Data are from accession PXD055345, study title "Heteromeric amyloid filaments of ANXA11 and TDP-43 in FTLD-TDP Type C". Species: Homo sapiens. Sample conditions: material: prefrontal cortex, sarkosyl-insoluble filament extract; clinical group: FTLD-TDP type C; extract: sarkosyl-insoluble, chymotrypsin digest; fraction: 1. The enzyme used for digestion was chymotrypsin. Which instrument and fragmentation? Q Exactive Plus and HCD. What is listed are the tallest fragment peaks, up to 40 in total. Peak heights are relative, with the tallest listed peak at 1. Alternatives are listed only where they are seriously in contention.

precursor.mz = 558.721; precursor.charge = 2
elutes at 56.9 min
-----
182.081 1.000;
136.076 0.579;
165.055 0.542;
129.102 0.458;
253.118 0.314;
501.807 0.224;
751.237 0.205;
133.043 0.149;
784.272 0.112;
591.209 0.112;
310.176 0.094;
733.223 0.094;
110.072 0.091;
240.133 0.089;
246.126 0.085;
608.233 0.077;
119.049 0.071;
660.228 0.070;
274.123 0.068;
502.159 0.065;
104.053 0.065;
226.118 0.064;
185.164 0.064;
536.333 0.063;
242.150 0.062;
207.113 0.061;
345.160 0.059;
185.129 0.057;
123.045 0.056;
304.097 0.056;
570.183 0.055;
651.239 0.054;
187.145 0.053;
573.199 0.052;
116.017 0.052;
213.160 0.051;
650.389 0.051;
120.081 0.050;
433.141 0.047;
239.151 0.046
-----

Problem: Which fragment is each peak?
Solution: y1+ at 182.08, y2+ at 253.12, b3+ at 304.10, b4+ at 433.14, b6+ at 591.21, b7+ at 751.24, b5-H2O+ at 502.16, b6-H2O+ at 573.20, b7-H2O+ at 733.22, internal IA at 185.13, internal C(cam)I-CO at 246.13, internal C(cam)I at 274.12, internal AC(cam)I at 345.16, M immonium at 104.05, C(cam) immonium at 133.04, Y immonium at 136.08

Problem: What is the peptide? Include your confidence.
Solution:
  MGDESAC(cam)IAY, probability 99%

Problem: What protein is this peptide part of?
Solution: Calcium/calmodulin-dependent protein kinase type II subunit alpha (CAMK2A, Q9UQM7), residues 422 to 431.

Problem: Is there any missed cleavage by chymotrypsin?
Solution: Zero.

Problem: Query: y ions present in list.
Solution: y1 and y2.

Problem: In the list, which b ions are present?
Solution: b3, b4, b6 and b7.